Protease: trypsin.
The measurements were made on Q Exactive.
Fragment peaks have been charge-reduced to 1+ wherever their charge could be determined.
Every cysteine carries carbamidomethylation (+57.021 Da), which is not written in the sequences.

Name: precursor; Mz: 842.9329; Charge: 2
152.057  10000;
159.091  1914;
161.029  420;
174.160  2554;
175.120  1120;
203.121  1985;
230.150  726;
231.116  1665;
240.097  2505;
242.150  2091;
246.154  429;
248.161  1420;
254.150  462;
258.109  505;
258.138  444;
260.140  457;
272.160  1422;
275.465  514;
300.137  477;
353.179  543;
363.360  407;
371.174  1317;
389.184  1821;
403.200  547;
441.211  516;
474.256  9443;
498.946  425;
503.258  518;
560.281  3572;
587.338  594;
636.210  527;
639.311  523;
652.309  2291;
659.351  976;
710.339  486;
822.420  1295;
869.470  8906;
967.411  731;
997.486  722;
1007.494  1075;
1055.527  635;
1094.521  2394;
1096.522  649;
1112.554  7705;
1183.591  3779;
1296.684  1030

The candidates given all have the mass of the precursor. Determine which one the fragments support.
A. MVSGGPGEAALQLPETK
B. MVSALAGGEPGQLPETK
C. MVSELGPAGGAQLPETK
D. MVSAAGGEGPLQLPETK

Option B.

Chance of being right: 99%
Marked peaks:
248.161,y2
474.256,y4
587.338,y5
869.470,y8
1055.527,y10
1112.554,y11
1183.591,y12
1296.684,y13
231.116,b2
389.184,b4
230.150,y2-H2O
300.137,b3-H2O
371.174,b4-H2O
203.121,a2
242.150,internal QL
254.150,internal SAL-H2O
272.160,internal SAL